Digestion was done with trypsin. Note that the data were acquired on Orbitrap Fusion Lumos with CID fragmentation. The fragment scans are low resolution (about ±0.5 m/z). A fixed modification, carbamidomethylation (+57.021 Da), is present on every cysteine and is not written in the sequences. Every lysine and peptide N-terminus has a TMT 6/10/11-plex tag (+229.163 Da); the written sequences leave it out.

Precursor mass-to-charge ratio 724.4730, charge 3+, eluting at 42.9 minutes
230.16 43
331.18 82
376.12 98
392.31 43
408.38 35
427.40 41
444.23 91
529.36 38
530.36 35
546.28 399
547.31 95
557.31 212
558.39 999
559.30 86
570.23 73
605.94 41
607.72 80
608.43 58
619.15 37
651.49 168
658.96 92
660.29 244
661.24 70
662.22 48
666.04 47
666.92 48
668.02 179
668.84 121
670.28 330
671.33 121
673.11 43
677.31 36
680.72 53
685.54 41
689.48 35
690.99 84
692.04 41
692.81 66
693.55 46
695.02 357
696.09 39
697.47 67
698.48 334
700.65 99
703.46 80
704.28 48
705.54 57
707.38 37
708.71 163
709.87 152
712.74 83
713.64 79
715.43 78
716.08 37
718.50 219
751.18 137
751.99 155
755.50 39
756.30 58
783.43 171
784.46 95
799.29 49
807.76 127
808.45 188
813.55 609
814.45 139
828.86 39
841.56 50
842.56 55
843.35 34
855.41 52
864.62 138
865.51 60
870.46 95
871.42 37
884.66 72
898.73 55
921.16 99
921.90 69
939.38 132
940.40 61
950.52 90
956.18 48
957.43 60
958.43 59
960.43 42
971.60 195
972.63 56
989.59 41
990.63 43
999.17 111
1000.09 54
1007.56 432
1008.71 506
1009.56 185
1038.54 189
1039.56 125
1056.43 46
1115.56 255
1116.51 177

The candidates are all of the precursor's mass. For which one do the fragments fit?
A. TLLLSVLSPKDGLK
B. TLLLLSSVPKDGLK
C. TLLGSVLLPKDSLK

Result: B, TLLLLSSVPKDGLK. Matched b and y ions per candidate: 18 for A, 24 for B and 10 for C.

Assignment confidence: 99%
What each peak is: b1 or y4++ (331.18); y1 (376.12); b2 (444.23); y3 (546.28); y3 M+1 (547.31); b3 (557.31); y6++ (558.39); y7++ (607.72); y8++ (651.49); b4 (670.28); b4 M+1 (671.33); y9++ (695.02); precursor-H2O+++ (718.50); b5 (783.43); b5 M+1 (784.46); y11++ (808.45); b11++ (813.55); y12++ (864.62); b6 (870.46); b6 M+1 (871.42); y13++ (921.16); b7 (957.43); b8-H2O (1038.54); b8-H2O M+1 (1039.56); y6 (1115.56); y6 M+1 (1116.51)